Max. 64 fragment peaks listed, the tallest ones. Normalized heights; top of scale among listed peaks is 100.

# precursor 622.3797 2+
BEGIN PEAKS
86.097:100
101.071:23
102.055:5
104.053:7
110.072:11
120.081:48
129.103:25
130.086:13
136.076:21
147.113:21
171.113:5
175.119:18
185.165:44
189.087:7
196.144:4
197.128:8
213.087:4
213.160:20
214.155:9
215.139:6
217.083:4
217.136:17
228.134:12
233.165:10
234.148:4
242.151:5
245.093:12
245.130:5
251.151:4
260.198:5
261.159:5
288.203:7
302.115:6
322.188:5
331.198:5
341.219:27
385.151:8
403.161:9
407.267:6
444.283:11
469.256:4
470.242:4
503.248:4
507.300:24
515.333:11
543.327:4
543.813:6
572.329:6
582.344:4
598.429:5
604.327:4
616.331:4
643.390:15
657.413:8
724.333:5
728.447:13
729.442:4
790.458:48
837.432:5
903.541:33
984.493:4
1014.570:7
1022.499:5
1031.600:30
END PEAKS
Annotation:
* 175.119 = y1 +R
* 288.203 = y2 +L
* 515.333 = y4 +NL
* 643.390 = y5 +Q
* 790.458 = y6 +F
* 903.541 = y7 +I
* 1031.600 = y8 +Q
* 213.160 = b2 +IV
* 341.219 = b3 +Q
* 1014.570 = y8-NH3
* 185.165 = a2
* 214.155 = internal QI-CO
* 228.134 = internal VQ
* 233.165 = internal IF-CO
* 242.151 = internal QI
* 261.159 = internal IF
* 86.097 = imm(L/I)
* 101.071 = imm(Q)
* 120.081 = imm(F)
Putative IDs:
1. IVQIFQNLLR	0.99
Modifications: none; Intensity explained: 57%; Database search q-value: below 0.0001; Observed mass: 1242.745 Da; Stretches of unproven order: I1-V2, N7-L8

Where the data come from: Sample from Maribacter sp. MAR_2009_72. Experimental condition: strain: MAR_2009_72 (DSM 29384); material: cells; medium: HaHa_100V with 0.3 g/L casamino acids; treatment: galactose; dose: 2 g/L; time: harvest at OD600 0.25. Digestion enzyme: trypsin. These are HCD spectra acquired on Q Exactive HF.